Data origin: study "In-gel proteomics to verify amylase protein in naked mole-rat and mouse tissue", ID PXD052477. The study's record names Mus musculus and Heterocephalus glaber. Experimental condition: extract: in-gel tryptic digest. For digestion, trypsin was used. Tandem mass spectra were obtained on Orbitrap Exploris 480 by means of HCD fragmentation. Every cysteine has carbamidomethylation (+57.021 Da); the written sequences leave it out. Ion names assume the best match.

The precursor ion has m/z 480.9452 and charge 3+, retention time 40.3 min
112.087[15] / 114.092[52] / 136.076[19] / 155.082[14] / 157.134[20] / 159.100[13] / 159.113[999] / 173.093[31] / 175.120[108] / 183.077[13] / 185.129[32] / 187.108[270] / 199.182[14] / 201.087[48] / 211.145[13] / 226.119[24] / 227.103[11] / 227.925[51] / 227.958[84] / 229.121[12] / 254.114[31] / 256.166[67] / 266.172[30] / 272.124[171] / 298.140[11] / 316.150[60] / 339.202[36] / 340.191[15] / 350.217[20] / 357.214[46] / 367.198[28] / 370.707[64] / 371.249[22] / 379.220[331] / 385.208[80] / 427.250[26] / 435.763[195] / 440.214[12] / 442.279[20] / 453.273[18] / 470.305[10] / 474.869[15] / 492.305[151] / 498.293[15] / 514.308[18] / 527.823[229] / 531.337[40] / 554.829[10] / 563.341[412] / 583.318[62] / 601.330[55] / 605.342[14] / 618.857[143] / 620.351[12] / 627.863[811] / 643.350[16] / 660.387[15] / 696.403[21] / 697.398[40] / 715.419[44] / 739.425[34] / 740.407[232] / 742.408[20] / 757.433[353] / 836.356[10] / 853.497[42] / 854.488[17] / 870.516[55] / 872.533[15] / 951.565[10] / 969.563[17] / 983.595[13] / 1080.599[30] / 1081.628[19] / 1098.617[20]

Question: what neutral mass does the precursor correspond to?
1439.814 Da, the result of (m/z minus 1.00728) times 3.

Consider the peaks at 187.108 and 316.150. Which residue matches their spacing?
The spacing comes out at 129.042. That corresponds to glutamate (E), residue mass 129.043.

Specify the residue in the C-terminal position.
R = arginine.

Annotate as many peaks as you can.
175.12 [y1 +R], 531.34 [y4 +SLR], 266.17 [y4^2], 757.43 [y6 +PE], 379.22 [y6^2], 870.52 [y7 +L], 435.76 [y7^2], 983.60 [y8 +L], 492.31 [y8^2], 527.82 [y9^2 +A], 563.34 [y10^2 +A], 627.86 [y11^2 +E], 187.11 [b2 +SV], 316.15 [b3 +E], 514.31 [y4-NH3], 643.35 [y5-NH3], 739.43 [y6-H2O], 740.41 [y6-NH3], 370.71 [y6-NH3^2], 853.50 [y7-NH3], 427.25 [y7-NH3^2], 554.83 [y10-NH3^2], 618.86 [y11-H2O^2], 298.14 [b3-H2O], 440.21 [b5-H2O], 159.11 [a2], 157.13 [int(AL-CO)], 173.09 [int(EA-CO)], 183.08 [int(EA-H2O)], 185.13 [int(AL)], 201.09 [int(EA)], 211.15 [int(LP)], 227.10 [int(PE)], 229.12 [int(VE)], 254.11 [int(EAA-H2O)], 256.17 [int(AAL)], 272.12 [int(EAA)], 385.21 [int(EAAL)], 453.27 [int(LLPE)], 583.32 [int(PESLR)], 112.09 [Imm-R-NH3]

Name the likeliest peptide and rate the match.
SVEAALLPESLRR (very high, 99%)

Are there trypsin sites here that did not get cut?
Total missed: 1 (after R12).

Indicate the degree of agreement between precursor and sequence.
The calculated m/z is 480.9438, so the error is +2.9 ppm.